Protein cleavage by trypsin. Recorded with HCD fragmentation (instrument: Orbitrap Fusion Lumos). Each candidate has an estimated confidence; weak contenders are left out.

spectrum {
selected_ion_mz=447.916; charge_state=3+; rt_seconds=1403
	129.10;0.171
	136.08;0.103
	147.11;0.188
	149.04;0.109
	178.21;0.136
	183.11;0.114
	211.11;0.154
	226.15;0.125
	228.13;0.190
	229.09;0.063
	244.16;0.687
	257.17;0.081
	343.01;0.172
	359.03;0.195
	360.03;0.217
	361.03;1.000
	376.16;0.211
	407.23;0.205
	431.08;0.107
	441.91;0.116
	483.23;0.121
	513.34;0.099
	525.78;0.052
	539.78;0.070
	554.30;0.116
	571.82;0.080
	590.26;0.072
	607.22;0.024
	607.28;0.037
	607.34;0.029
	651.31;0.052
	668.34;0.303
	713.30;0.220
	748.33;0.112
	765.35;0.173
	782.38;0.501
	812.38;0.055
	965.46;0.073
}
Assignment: QAAMRGDVPGLVK, probable
PTMs: none | Calculated monoisotopic mass: 1340.7235 Da | Matched intensity: 20% | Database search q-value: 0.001 | Neutral mass: 1340.726 Da
Peak identities: 147.11: y1 | 513.34: y5 | 257.17: y5 2+ | 571.82: y11 2+ | 607.34: y12 2+ | 129.10: y1-H2O | 713.30: b7-NH3 | 812.38: b8-NH3 | 965.46: b10-H2O | 483.23: b10-H2O 2+ | 539.78: b11-H2O 2+ | 441.91: precursor-H2O 3+